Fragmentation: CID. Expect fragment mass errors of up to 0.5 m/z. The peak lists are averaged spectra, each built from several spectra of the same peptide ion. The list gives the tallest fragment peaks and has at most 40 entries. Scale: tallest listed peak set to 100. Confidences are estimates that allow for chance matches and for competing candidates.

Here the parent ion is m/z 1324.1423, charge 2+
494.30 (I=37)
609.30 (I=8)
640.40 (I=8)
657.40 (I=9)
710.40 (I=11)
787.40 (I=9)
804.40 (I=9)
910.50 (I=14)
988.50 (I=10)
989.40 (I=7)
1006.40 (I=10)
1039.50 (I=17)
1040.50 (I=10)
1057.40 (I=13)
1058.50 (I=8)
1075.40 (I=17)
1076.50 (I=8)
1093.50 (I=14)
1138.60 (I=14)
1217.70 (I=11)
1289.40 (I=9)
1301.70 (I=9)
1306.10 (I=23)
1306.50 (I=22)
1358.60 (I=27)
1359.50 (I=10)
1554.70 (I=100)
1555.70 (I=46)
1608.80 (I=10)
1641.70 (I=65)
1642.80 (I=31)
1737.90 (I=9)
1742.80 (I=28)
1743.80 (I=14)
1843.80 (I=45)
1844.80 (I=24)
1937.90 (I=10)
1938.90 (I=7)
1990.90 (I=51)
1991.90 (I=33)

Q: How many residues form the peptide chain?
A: Number of residues: 25.

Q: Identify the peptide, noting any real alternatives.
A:
1. NVSGEAVFTTSPVGYVESLTDPSYK: secure, 99%

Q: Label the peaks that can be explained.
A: 494.30 -> y4 | 609.30 -> y5 | 640.40 -> b7-NH3 | 657.40 -> b7 | 710.40 -> y6 | 787.40 -> b8-NH3 | 804.40 -> b8 | 910.50 -> y8 | 988.50 -> b10-H2O | 1006.40 -> b10 | 1039.50 -> y9 | 1040.50 -> y9 13C | 1075.40 -> b11-H2O | 1093.50 -> b11 | 1138.60 -> y10 | 1217.70 -> y23^2 | 1301.70 -> y11 | 1358.60 -> y12 | 1359.50 -> y12 13C | 1554.70 -> y14 | 1555.70 -> y14 13C | 1608.80 -> b16 | 1641.70 -> y15 | 1642.80 -> y15 13C | 1737.90 -> b17 | 1742.80 -> y16 | 1743.80 -> y16 13C | 1843.80 -> y17 | 1844.80 -> y17 13C | 1937.90 -> b19 | 1938.90 -> b19 13C | 1990.90 -> y18 | 1991.90 -> y18 13C